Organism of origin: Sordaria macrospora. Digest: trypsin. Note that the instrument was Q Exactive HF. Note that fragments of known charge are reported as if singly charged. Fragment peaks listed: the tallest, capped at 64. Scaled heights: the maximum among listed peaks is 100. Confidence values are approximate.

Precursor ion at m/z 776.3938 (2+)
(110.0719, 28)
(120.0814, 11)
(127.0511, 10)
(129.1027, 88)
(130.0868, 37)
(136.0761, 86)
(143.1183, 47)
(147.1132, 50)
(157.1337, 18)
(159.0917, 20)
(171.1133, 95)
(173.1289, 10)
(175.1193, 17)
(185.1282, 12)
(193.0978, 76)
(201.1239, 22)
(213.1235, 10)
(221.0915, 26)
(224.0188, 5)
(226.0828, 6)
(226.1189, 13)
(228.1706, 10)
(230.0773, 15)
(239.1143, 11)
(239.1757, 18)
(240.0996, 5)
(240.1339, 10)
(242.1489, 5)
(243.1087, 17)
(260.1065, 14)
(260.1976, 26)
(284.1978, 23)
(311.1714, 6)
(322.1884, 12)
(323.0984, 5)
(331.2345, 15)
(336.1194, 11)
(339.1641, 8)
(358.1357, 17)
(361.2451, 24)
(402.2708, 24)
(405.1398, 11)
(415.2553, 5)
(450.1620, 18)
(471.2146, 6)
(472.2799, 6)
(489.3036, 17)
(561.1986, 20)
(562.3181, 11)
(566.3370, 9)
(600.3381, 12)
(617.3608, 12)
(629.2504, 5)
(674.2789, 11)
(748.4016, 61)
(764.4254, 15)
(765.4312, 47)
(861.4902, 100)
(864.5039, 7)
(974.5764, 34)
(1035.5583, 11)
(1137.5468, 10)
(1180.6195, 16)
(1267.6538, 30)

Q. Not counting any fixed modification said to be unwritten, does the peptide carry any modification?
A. No, nothing to report.

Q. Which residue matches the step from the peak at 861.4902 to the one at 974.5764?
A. The residue matching the gap of 113.0862 is leucine or isoleucine (L/I), residue mass 113.0841.

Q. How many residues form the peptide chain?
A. 13 residues.

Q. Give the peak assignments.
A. 129.1027 (y1-H2O); 130.0868 (y1-NH3); 136.0761 (Imm-Y); 147.1132 (y1); 193.0978 (a2); 221.0915 (b2); 230.0773 (DN internal); 242.1489 (QI internal); 243.1087 (NQ internal); 260.1065 (MQ internal); 260.1976 (y2); 336.1194 (b3); 358.1357 (DNQ internal); 361.2451 (y3); 450.1620 (b4); 472.2799 (y4-NH3); 489.3036 (y4); 561.1986 (b5-NH3); 600.3381 (y5-NH3); 617.3608 (y5); 674.2789 (b6-NH3); 748.4016 (y6); 861.4902 (y7); 974.5764 (y8)

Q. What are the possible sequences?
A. GYDNQIIMQQTLK (0.99)